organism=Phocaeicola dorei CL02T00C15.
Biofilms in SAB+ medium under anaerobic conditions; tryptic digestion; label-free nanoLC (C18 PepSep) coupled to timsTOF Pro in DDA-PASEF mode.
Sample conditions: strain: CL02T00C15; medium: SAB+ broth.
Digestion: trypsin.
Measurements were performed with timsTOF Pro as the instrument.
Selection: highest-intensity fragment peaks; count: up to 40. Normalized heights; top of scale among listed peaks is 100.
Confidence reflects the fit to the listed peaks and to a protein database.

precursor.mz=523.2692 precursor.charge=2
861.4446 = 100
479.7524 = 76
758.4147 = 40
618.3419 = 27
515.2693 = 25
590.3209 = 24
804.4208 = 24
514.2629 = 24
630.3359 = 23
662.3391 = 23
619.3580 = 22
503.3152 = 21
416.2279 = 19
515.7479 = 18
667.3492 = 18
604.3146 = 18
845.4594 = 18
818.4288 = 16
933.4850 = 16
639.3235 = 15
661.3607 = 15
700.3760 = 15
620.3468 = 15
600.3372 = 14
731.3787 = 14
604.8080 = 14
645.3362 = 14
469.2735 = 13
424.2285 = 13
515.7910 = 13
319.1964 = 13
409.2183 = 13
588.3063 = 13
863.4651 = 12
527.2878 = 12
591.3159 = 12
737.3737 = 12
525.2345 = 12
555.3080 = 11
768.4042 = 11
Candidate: SPGWDAITAK - secure, 99%
Molecular formula: C47H72N12O15; Theoretical neutral mass: 1044.5240 Da; Matched intensity: 36%; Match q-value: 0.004; Neutral mass: 1044.524 Da
Assignments: 861.4446 y8; 479.7524 y9^2+; 618.3419 y6; 804.4208 y7; 514.2629 prec-H2O^2+; 503.3152 y5; 600.3372 y6-H2O; 319.1964 y3